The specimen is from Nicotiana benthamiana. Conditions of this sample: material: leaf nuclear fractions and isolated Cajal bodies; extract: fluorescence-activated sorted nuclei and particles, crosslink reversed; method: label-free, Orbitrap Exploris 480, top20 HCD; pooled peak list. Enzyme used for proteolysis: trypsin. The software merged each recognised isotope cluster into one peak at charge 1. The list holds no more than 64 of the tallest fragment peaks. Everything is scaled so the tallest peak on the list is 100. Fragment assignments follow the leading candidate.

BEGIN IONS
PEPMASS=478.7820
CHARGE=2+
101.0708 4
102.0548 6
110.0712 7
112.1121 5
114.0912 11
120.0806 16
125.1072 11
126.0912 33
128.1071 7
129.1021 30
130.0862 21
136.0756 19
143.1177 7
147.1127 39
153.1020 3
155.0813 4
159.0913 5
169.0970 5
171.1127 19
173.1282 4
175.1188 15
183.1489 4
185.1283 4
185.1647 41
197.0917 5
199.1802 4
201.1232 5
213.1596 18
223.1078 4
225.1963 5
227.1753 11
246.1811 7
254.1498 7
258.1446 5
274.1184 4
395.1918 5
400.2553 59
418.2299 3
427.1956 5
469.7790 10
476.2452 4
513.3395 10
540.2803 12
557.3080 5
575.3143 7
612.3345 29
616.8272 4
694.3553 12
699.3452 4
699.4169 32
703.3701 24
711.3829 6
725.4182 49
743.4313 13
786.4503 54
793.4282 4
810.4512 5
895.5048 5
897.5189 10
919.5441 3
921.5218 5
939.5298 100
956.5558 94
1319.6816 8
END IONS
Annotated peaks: 956.5558 (parent) | 400.2553 (y4) | 786.4503 (y7) | 147.1127 (y1) | 699.4169 (y6) | 129.1021 (y1-H2O) | 130.0862 (y1-NH3) | 171.1127 (b1) | 694.3553 (b6-NH3) | 540.2803 (b4-NH3) | 513.3395 (y5) | 469.7790 (parent-H2O(2+)) | 246.1811 (y2) | 143.1177 (a1) | 254.1498 (int(PGV)) | 711.3829 (b6) | 427.1956 (b3-NH3) | 810.4512 (b7) | 557.3080 (b4) | 159.0913 (imm W) | 258.1446 (b2) | 793.4282 (b7-NH3)
Possible peptides:
#1 [Acetyl]-KSWLPGVK (confidence 45%)
#2 [Acetyl]-KSWIPGVK (confidence 45%)
These differ only by I and L, which have the same mass.
Observed mass: 955.549 Da